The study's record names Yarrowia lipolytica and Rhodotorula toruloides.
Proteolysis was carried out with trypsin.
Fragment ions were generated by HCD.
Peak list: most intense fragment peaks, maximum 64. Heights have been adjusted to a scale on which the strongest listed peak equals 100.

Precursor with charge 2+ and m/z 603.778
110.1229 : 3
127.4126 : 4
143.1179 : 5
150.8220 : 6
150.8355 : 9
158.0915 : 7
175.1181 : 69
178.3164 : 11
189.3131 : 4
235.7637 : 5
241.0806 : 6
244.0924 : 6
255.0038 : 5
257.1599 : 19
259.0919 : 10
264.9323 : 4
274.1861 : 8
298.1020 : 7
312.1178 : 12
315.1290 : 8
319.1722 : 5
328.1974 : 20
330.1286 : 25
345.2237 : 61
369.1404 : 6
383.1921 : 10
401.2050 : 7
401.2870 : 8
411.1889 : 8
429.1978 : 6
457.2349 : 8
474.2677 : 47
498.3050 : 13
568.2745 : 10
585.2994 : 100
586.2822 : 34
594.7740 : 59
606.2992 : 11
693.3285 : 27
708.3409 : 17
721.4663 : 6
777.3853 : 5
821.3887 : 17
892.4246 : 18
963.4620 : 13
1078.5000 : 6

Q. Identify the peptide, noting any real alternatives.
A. QDAAQSTWGSR - high, 99%

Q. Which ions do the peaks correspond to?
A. 158.0915 -> y1-NH3 | 175.1181 -> y1 | 244.0924 -> b2 | 298.1020 -> b3-NH3 | 315.1290 -> b3 | 319.1722 -> y3 | 369.1404 -> b4-NH3 | 594.7740 -> parent-H2O^2 | 606.2992 -> y5 | 693.3285 -> y6 | 821.3887 -> y7 | 892.4246 -> y8 | 963.4620 -> y9

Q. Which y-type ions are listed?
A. y1, y3, y5, y6, y7, y8 and y9.

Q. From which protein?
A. BY PROTMAP: gi|472585556|gb|EMS23107.1| GTP cyclohydrolase II [Rhodosporidium toruloides NP11] (FGENESH: predicted gene_14.48, A0A0K3CPL1, Rhodotorula toruloides), residues 98 to 108.

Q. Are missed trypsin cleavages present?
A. No missed cleavages.